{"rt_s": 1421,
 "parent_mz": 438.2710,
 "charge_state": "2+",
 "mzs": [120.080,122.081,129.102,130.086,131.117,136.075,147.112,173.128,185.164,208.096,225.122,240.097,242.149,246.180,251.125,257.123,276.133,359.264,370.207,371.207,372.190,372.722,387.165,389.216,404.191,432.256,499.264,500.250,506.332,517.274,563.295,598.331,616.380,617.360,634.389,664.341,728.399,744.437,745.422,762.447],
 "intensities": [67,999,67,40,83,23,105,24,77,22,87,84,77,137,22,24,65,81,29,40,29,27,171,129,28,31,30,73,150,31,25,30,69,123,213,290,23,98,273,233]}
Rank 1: IQQFLVK
P(correct): 99%
Other possibilities: none
PTMs: none | Elemental formula: C42H70N10O10 | Precursor error: -0.2 ppm | Bonds covered: 6 of 6 | Precursor neutral mass: 874.527 Da | Order not shown by the fragments: none
Peak labels: 120.080: imm(F); 129.102: y1-H2O; 130.086: y1-NH3; 147.112: y1; 225.122: b2-NH3; 242.149: b2; 246.180: y2; 257.123: int. QQ; 276.133: int. QF; 359.264: y3; 370.207: b3; 389.216: int. QFL; 404.191: int. QQF; 499.264: b4-H2O; 500.250: b4-NH3; 506.332: y4; 517.274: b4; 617.360: y5-NH3; 634.389: y5; 745.422: y6-NH3; 762.447: y6

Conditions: In terms of species, the sample is from Spironucleus salmonicida. Experimental condition: extract: native anti-HA co-immunoprecipitation eluate. Peptides were generated by digestion with trypsin. What were the spectra measured on? Orbitrap Fusion Lumos.